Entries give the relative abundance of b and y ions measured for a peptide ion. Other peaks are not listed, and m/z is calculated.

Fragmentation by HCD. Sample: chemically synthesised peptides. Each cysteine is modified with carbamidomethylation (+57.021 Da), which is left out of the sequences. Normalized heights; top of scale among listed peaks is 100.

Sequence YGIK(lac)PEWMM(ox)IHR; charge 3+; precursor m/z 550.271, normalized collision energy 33
175.119 100 y1
221.092 25 b2
286.652 8 y4^2
312.178 39 y2
334.176 8 b3
352.173 7 y5^2
425.262 54 y3
445.212 12 y6^2
509.733 5 y7^2
534.292 30 b4
558.260 69 y8^2
572.297 47 y4
658.318 27 y9^2
703.338 45 y5
760.388 22 b6
889.417 45 y6
946.467 13 b7
1018.460 25 y7
1115.512 69 y8

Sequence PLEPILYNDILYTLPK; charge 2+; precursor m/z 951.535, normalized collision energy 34
147.113 12 y1
211.144 100 b2
244.166 51 y2
340.187 54 b3
357.250 9 y3
437.239 12 b4
458.297 9 y4
550.324 9 b5
621.361 10 y5
663.408 7 b6
734.445 11 y6
826.471 4 b7
847.529 4 y7
962.556 5 y8
1055.541 8 b9
1076.599 9 y9
1168.625 3 b10
1239.662 17 y10
1352.746 12 y11
1465.830 2 y12
1562.883 12 y13

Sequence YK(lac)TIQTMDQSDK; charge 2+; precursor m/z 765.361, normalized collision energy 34
147.113 23 y1
262.140 12 y2
349.172 14 y3
364.187 64 b2
465.234 45 b3
477.230 21 y4
592.257 25 y5
723.298 22 y6
824.345 51 y7
952.404 29 y8
1065.488 36 y9
1166.536 100 y10

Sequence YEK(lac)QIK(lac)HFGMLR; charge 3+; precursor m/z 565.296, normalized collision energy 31
175.119 35 y1
288.203 6 y2
293.113 33 b2
380.700 28 y6^2
419.243 8 y3
467.748 1 b6^2
476.265 52 y4
480.758 37 y7^2
493.229 24 b3
536.277 5 b7^2
537.300 25 y8^2
601.329 21 y9^2
609.811 2 b8^2
621.288 9 b4
623.333 71 y5
638.322 1 b9^2
701.387 100 y10^2
734.372 4 b5
760.384 76 b11^2
760.392 76 y6
765.909 42 y11^2
934.488 1 b6
960.508 39 y7
1071.547 1 b7
1073.592 27 y8
1201.651 10 y9
1275.637 1 b9

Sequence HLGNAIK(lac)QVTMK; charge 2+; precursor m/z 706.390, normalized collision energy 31
147.113 62 y1
251.150 100 b2
278.153 16 y2
308.172 6 b3
379.201 19 y3
403.726 1 y6^2
403.730 1 b7^2
422.215 9 b4
460.268 2 y7^2
467.759 1 b8^2
478.269 73 y4
493.252 9 b5
495.786 3 y8^2
517.293 4 b9^2
567.817 4 b10^2
606.328 30 y5
606.336 30 b6
633.337 1 b11^2
637.860 3 y11^2
806.444 31 y6
806.452 31 b7
919.528 4 y7
934.510 16 b8
990.565 6 y8
1033.579 11 b9
1104.608 4 y9
1134.627 2 b10
1161.630 34 y10
1265.667 1 b11
1274.714 10 y11

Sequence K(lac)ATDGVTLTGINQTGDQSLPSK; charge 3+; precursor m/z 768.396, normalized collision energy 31
147.113 56 y1
187.108 5 b3^2
234.145 22 y2
266.160 2 y5^2
272.160 24 b2
331.198 100 y3
373.208 24 b3
429.732 2 b8^2
444.282 20 y4
466.738 3 y9^2
480.256 2 b9^2
488.235 4 b4
545.257 9 b5
622.330 2 b12^2
644.325 16 b6
644.331 16 y12^2
672.841 2 y13^2
723.365 7 y14^2
745.373 14 b7
774.399 3 y7
831.421 24 y8
858.457 8 b8
908.476 3 y18^2
932.468 12 y9
959.504 1 b9
1016.513 10 y20^2
1016.526 10 b10
1060.527 9 y10
1129.610 2 b11
1174.570 11 y11
1287.654 1 y12
1344.675 1 y13
1371.711 2 b13

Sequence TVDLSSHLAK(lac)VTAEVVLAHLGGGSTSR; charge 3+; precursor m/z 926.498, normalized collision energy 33
175.119 32 y1
201.123 27 b2
316.150 39 b3
436.223 33 y9^2
471.741 10 y10^2
507.252 9 y5
562.801 32 b10^2
564.274 16 y6
612.335 20 b11^2
621.295 100 y7
662.859 24 b12^2
698.378 12 b13^2
727.392 8 y15^2
734.379 85 y8
740.357 17 b7
762.899 30 b14^2
812.433 10 b15^2
827.450 7 y17^2
853.441 19 b8
871.438 92 y9
924.479 33 b9
927.508 8 y18^2
942.475 89 y10
963.026 23 y19^2
1019.568 13 y20^2
1055.559 75 y11
1079.099 6 b20^2
1088.098 9 y21^2
1107.610 6 b21^2
1124.595 38 b10
1131.614 6 y22^2
1136.121 8 b22^2
1154.628 45 y12
1223.663 37 b11
1253.696 19 y13
1382.739 18 y14
1395.748 8 b13
1453.776 14 y15
1524.790 21 b14
1554.823 20 y16
1623.859 9 b15
1653.892 10 y17
1722.927 9 b16
1907.048 11 b18

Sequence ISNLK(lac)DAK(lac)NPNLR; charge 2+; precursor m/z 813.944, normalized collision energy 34
175.119 8 y1
201.123 1 b2
288.203 1 y2
315.166 11 b3
402.246 1 y3
428.250 5 b4
499.299 19 y4
600.323 1 y9^2
613.342 13 y5
628.366 2 b5
656.865 1 y10^2
743.393 1 b6
813.458 100 y6
884.495 16 y7
999.522 36 y8
1014.547 1 b8
1199.638 24 y9
1312.722 6 y10
1426.765 2 y11
1513.797 1 y12